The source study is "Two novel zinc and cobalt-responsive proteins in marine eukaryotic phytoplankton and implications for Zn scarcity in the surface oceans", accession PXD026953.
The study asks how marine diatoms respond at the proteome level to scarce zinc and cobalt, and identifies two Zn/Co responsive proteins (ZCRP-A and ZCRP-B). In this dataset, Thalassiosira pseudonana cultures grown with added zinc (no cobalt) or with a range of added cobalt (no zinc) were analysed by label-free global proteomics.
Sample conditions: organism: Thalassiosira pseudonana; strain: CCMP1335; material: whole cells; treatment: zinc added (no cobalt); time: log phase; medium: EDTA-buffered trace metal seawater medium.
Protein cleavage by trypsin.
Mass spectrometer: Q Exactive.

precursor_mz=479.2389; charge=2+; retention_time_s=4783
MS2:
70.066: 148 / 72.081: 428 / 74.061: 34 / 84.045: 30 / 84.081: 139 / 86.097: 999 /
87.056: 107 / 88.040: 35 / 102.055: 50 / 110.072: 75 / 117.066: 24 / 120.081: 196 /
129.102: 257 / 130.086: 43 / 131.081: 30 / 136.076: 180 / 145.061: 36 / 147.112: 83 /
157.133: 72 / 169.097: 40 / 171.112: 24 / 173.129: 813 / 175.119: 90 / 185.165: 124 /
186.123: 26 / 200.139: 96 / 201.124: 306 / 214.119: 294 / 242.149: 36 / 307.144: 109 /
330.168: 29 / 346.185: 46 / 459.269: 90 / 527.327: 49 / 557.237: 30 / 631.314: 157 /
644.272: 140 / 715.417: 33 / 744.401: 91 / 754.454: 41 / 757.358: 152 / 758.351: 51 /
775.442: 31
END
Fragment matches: {"y1": 147.11, "y2": 307.14, "y4": 557.24, "y5": 644.27, "y6": 757.36, "b2": 201.12, "y1-H2O": 129.10, "y1-NH3": 130.09, "a2": 173.13, "Imm-K-NH3": 84.08, "Imm-L/I": 86.10, "Imm-Y": 136.08}
Candidate sequences:
  SILSSYC[+57.0215]K, 99%
Calculated monoisotopic mass: 956.4637 Da
From protein: Synaptobrevin (THAPSDRAFT_263742, B8C8V5)
Protein positions: 40-47
Observed mass: 956.463 Da
Residues whose order the peaks leave open: S1-I2, S5-Y6